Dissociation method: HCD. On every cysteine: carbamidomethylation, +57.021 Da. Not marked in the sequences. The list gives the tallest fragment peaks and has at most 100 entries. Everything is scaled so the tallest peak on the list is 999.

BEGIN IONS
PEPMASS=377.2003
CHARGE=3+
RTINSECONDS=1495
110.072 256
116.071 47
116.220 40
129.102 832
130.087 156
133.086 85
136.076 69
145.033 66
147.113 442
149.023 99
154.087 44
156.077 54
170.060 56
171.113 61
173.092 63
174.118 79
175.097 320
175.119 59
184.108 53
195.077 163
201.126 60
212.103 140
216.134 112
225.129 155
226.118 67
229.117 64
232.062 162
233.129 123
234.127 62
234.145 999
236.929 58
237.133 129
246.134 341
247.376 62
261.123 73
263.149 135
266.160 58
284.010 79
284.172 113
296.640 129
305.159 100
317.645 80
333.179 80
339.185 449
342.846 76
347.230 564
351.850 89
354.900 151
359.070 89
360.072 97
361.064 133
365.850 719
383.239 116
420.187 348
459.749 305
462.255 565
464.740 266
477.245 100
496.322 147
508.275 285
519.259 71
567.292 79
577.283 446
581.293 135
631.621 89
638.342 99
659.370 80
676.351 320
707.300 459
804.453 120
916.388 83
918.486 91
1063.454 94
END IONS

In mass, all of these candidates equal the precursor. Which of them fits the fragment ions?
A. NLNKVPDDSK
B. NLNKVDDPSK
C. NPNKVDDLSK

Candidate C, NPNKVDDLSK. Tally of matched b and y ions: 3 for A, 3 for B and 12 for C.

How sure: very strong, 99%
Peak assignments: y1-H2O+ at 129.102; y1-NH3+ at 130.087; y1+ at 147.113; y3++ at 174.118; a2+ at 184.108; b2-NH3+ at 195.077; b2+ at 212.103; y2-H2O+ at 216.134; y2+ at 234.145; y9+++ at 339.185; y3+ at 347.230; y8++ at 459.749; y4+ at 462.255; y9++ at 508.275; y5+ at 577.283; y6+ at 676.351; y7+ at 804.453; y8+ at 918.486